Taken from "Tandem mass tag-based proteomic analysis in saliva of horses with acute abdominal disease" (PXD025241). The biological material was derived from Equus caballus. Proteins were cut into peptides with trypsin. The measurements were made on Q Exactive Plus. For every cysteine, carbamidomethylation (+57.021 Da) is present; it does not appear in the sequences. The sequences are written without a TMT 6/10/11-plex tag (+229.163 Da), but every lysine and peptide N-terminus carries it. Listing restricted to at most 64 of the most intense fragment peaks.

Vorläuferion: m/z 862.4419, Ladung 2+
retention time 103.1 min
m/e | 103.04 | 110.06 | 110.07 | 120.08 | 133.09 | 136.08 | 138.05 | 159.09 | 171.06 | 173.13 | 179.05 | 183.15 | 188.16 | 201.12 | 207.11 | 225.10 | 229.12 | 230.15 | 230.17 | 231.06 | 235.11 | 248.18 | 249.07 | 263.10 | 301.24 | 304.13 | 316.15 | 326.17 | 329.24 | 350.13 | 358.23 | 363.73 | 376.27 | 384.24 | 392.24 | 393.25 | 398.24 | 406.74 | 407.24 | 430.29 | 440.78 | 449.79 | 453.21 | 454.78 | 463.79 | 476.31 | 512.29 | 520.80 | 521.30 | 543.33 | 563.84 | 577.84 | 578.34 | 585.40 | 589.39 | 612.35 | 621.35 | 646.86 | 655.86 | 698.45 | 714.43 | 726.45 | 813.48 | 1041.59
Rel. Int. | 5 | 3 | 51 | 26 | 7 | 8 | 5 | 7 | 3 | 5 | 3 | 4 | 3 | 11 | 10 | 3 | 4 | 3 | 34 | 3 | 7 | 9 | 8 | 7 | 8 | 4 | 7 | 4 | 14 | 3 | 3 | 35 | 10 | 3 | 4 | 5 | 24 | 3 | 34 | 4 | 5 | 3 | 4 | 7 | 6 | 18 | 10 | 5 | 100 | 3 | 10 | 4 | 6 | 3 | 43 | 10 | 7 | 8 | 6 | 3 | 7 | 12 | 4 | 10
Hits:
- VFLHSLDISSFDD | 0.99
PTMs: only the fixed ones | Chemical formula: C76[13C]4H119N16[15N]O25 | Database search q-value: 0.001 | Cleavage: one end was not made by the enzyme | Order not fixed by the main ion series: S10-F11
Annotation: 110.07 -> imm H; 120.08 -> imm F; 173.13 -> int(SL-CO); 201.12 -> int(SL); 207.11 -> int(SF-CO); 225.10 -> int(HS); 229.12 -> int(LD); 230.17 -> tag ion; 231.06 -> y2-H2O; 235.11 -> int(SF); 249.07 -> y2; 263.10 -> int(FD); 301.24 -> a1; 316.15 -> int(SLD); 329.24 -> b1; 350.13 -> int(SFD); 453.21 -> int(HSLD); 454.78 -> b6-H2O(2+); 463.79 -> b6(2+); 476.31 -> b2; 512.29 -> b7-H2O(2+); 521.30 -> b7(2+); 577.84 -> b8(2+); 578.34 -> b8(2+) M+1; 589.39 -> b3; 612.35 -> b9-H2O(2+); 621.35 -> b9(2+); 655.86 -> b10-H2O(2+); 698.45 -> a4; 726.45 -> b4; 813.48 -> b5; 1041.59 -> b7